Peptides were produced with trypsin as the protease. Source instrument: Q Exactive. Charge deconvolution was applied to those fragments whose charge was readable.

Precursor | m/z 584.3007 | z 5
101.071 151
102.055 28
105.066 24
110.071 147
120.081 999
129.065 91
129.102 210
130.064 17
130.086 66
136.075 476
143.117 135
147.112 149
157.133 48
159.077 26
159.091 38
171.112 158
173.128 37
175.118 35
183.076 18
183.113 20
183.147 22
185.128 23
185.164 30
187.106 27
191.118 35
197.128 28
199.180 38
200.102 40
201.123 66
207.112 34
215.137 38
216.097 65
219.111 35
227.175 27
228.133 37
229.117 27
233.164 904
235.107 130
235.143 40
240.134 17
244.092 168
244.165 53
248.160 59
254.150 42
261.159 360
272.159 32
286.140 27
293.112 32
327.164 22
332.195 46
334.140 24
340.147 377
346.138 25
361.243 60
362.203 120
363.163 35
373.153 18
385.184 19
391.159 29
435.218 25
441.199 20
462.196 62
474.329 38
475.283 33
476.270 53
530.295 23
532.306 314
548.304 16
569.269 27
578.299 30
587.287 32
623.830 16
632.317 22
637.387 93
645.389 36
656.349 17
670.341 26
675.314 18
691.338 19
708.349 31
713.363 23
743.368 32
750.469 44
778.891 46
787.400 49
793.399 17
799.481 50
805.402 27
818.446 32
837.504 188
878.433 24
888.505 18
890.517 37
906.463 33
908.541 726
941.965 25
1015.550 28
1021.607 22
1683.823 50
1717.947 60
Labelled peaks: 147.112: y1 +K; 362.203: y3 +SQ; 475.283: y4 +I; 532.306: y5 +G; 645.389: y6 +L; 1015.550: y9 +QNQ; 129.065: b2 +AG; 244.092: b3 +D; 391.159: b4 +F; 462.196: b5 +A; 129.102: y1-H2O; 130.086: y1-NH3; 101.071: a2; 216.097: a3; 363.163: a4; 286.140: int. EVG; 334.140: int. DFA; 102.055: immonium E; 110.071: immonium H; 120.081: immonium F; 136.075: immonium Y
Candidates:
- AGDFAQAYVIAHEVGHHVQNQLGISQK (prob. 90%)
PTMs: none
Molecular formula: C129H197N39O39
Error: +1.4 ppm
Intensity explained: 38%